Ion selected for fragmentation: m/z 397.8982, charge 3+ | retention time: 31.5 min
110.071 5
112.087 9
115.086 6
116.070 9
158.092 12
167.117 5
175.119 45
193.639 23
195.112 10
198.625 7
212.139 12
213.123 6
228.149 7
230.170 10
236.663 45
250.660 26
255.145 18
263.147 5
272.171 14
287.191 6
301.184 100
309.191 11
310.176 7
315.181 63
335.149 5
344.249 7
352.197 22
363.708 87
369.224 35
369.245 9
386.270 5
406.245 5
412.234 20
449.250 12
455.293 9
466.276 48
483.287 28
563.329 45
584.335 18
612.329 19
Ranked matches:
1. [TMT6plex]-RNEPPPPR | 99%
Mods: a TMT 6/10/11-plex tag on the N-terminus | Molecular formula: C49[13C]4H87N16[15N]O14 | Monoisotopic mass: 1190.6723 Da | Error: +0.4 ppm | Bond coverage: 7 of 7 | Source protein: SAFB-like transcription modulator (SLTM, Q9NWH9) | Neutral mass: 1190.673 Da | Order not shown by the fragments: none
Identified fragments: immonium R-NH3 (112.087) | y1-NH3 (158.092) | int(PP-CO) (167.117) | y1 (175.119) | b1(2+) (193.639) | int(PP) (195.112) | whole tag (230.170) | b2(2+) (250.660) | y2-NH3 (255.145) | y2 (272.171) | b3(2+) (315.181) | y3-NH3 (352.197) | b4(2+) (363.708) | y3 (369.224) | b1 (386.270) | b5(2+) (412.234) | y4-NH3 (449.250) | y4 (466.276) | b2-NH3 (483.287) | y5 (563.329) | b3-NH3 (612.329)

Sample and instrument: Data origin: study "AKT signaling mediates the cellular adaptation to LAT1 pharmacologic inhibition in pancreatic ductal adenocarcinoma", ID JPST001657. Sample origin: Homo sapiens. The study asks how pancreatic cancer cells adapt to pharmacologic inhibition of the amino acid transporter LAT1. MIA PaCa-2 cells were treated with the LAT1 inhibitor JPH203, and a second experiment combined it with the AKT inhibitor MK-2206. Each experiment is one TMT-multiplexed set: the phosphoproteomics set was enriched by IMAC and run as several fractions, and the combination set was run as two runs. The proteins underwent trypsin digestion. Analysis was carried out on Q Exactive.